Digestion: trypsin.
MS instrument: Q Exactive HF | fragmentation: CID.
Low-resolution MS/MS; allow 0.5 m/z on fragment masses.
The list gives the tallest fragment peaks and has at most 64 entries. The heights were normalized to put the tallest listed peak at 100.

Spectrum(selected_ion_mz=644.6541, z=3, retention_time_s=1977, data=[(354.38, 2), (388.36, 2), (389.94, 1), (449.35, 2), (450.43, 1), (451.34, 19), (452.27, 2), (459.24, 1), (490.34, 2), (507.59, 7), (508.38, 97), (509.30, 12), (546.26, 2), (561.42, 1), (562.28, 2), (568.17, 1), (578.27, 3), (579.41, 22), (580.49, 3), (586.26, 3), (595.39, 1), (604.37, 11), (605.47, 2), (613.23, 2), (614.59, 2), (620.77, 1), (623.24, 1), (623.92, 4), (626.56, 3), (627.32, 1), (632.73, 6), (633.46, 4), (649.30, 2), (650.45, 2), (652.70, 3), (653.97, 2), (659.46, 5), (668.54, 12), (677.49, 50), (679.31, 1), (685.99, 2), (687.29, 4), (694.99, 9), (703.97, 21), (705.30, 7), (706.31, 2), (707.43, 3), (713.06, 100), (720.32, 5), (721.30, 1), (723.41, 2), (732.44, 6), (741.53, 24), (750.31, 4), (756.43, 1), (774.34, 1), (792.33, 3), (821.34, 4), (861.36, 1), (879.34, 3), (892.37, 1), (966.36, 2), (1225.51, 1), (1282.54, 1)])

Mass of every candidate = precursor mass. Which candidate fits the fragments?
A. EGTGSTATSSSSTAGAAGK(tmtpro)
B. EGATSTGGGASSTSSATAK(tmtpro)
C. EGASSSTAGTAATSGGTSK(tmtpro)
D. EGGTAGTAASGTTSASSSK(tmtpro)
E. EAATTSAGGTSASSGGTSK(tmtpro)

Answer A: EGTGSTATSSSSTAGAAGK(tmtpro).

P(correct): 0.99
Labelled peaks:
| m/z | ion |
|---|---|
| 451.34 | y1+ |
| 452.27 | y1+ 13C |
| 508.38 | y2+ |
| 509.30 | y2+ 13C |
| 579.41 | y3+ |
| 580.49 | y3+ 13C |
| 586.26 | b7-H2O+ |
| 604.37 | b7+ or b14-H2O++ |
| 613.23 | b14++ |
| 614.59 | y11++ |
| 668.54 | b16-H2O++ |
| 677.49 | b16++ |
| 687.29 | b8-H2O+ |
| 703.97 | b17-H2O++ |
| 705.30 | b8+ |
| 706.31 | b8+ 13C |
| 707.43 | y5+ |
| 713.06 | b17++ |
| 732.44 | b18-H2O++ |
| 741.53 | b18++ |
| 792.33 | b9+ |
| 879.34 | b10+ |
| 1225.51 | b14+ |
| 1282.54 | b15+ |